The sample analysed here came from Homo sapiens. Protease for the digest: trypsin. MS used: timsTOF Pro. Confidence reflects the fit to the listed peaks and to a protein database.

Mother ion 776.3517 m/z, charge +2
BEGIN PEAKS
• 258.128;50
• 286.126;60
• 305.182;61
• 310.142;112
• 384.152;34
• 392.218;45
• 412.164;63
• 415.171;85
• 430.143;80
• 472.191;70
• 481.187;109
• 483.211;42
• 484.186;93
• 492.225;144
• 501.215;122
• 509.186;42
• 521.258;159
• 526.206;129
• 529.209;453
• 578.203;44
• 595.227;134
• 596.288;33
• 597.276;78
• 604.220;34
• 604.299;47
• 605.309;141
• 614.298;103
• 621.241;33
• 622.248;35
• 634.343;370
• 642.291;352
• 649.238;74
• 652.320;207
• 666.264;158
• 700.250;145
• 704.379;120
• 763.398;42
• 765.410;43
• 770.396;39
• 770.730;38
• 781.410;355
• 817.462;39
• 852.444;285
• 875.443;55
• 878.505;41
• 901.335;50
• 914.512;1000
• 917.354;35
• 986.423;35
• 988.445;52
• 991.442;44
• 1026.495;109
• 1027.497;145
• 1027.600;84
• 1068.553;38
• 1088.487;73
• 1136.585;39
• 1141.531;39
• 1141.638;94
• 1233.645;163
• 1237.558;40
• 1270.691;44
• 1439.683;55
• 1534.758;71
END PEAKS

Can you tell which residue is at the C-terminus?
Lysine (K).

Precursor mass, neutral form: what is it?
The expression (m/z − 1.00728) × 2 evaluates to 1550.689 Da.

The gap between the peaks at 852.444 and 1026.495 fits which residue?
gap=174.051; residue=cysteine (C) with propionamide; residue mass=174.046

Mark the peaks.
y3: 305.182
y4: 392.218
y5: 521.258
y6: 634.343
y7: 781.410
y8: 852.444
y9: 1026.495
b3: 412.164
b4: 526.206
b5: 700.250
y7-H2O: 763.398
y11-NH3: 1237.558
b4-NH3: 509.186
b7-NH3: 901.335
internal WNN: 415.171

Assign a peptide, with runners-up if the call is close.
[-17.0265]-QWNNC[+71.0371]AFLESSAK
Conf.: firm

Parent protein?
Ras-related protein Rap-1b (RAP1B, P61224), residues 137 to 149 (not unique: other genes encoding it, 1).